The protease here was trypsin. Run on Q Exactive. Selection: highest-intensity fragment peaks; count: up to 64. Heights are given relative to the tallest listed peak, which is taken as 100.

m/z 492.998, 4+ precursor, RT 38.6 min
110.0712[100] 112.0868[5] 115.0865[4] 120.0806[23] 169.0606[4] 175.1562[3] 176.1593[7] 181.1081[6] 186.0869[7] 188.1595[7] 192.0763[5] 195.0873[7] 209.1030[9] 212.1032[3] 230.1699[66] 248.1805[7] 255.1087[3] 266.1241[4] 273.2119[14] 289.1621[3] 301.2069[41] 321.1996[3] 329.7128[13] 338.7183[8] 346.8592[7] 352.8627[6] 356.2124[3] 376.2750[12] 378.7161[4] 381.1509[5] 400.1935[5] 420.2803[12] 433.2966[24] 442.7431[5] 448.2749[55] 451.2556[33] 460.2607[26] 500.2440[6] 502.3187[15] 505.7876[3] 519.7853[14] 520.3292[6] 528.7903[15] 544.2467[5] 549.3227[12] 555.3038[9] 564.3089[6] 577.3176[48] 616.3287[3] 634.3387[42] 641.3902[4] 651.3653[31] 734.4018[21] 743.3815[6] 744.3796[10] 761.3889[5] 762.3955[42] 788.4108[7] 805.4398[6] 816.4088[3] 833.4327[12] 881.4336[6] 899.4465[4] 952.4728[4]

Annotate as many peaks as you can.
ion	m/z
y1 +K(tmt)	376.28
y2 +G	433.30
y7²⁺	500.24
b1 +(tmt)-A	301.21
b2 +F	448.27
b3 +E	577.32
b4 +G	634.34
b5 +Q	762.40
b6 +A	833.43
y3-H3PO4	502.32
y4-H3PO4²⁺	329.71
y7-H3PO4²⁺	451.26
y8-H3PO4²⁺	519.79
y9-H3PO4²⁺	555.30
b4-H2O	616.33
b5-H2O	744.38
b6-NH3	816.41
a1	273.21
a2	420.28
a3	549.32
a5	734.40
a6	805.44
internal AH-CO	181.11
internal GQ	186.09
internal HG	195.09
internal AH	209.10
internal AHG	266.12
internal HGAD	381.15
internal GADR	400.19
Imm-H	110.07
Imm-R-NH3	112.09
Imm-F	120.08
whole tag	230.17

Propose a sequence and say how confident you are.
(tmt)-AFEGQAHGADRS(ph)GK(tmt)
Match probability: 99%

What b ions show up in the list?
b1, b2, b3, b4, b5 and b6.

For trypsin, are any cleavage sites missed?
1 altogether: after R11.

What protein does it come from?
Solute carrier family 2, facilitated glucose transporter member 14 (SLC2A14, Q8TDB8), residues 488 to 501; number of other genes with the same peptide: 1.